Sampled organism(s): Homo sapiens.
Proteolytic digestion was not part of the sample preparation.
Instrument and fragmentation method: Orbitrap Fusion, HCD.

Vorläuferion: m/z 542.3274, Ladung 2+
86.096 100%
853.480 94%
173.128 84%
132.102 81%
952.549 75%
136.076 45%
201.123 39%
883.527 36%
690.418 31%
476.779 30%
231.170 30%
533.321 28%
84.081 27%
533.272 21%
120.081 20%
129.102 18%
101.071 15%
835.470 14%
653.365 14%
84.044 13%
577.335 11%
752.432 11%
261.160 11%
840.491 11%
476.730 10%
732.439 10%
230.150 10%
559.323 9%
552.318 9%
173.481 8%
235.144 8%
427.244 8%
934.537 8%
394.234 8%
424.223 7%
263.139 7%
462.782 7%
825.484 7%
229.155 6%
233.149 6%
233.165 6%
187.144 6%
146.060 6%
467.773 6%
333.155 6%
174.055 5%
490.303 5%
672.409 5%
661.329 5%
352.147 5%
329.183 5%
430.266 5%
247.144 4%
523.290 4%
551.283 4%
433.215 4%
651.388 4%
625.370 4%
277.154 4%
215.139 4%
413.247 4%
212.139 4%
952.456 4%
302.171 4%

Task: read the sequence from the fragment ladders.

A neutral mass of 1082.640 Da follows from the precursor at m/z 542.3274 with charge 2+.

The y series goes from the C-terminus, and its starting value is water plus a proton (19.018):
y1 132.102: +113.084 = L/I
y2 231.170: +99.068 = V
y3 394.234: +163.064 = Y
y 883.527: +489.293 = an open gap
Delta mass, final y ion to intact peptide (MH+): 200.12 = maybe L/I + S, or T + V; order not shown

b fragments, read from the N-terminus, starting with one proton (1.007):
b2 201.123: +200.116 = maybe L/I + S, or T + V; order not shown
b3 302.171: +101.048 = T
b4 430.266: +128.095 = K
b5 577.335: +147.069 = F
b6 690.418: +113.083 = L/I
b7 853.480: +163.062 = Y
b8 952.549: +99.069 = V
Gap from the last b ion to MH+ - H2O: 113.09 = L/I

These singly charged ions give only part of the sequence: [200.116 Da]TKFLYVL. Leu and Ile weigh the same, so both are written L.

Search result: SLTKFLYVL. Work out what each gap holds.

SL weighs 200.116, for the gap of 200.116.
Calculated mass 1082.638 Da; observed 1082.640 Da.

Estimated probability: 0.99
Peak labels:
  84.081 immonium K-NH3
  86.096 immonium L/I
  120.081 immonium F
  132.102 y1
  136.076 immonium Y
  173.128 a2
  187.144 int(LT-CO)
  201.123 b2
  212.139 int(TK-H2O)
  215.139 int(LT)
  230.150 int(TK)
  231.170 y2
  233.165 int(FL-CO)
  235.144 int(YV-CO)
  261.160 int(FL)
  263.139 int(YV)
  277.154 int(LY)
  302.171 b3
  394.234 y3
  424.223 int(FLY)
  427.244 b7^2
  430.266 b4
  467.773 b8-H2O^2
  476.779 b8^2
  490.303 int(LTKF)
  523.290 int(FLYV)
  533.321 precursor-H2O^2
  552.318 int(KFLY)
  559.323 b5-H2O
  577.335 b5
  672.409 b6-H2O
  690.418 b6
  825.484 a7
  835.470 b7-H2O
  853.480 b7
  883.527 y7
  934.537 b8-H2O
  952.549 b8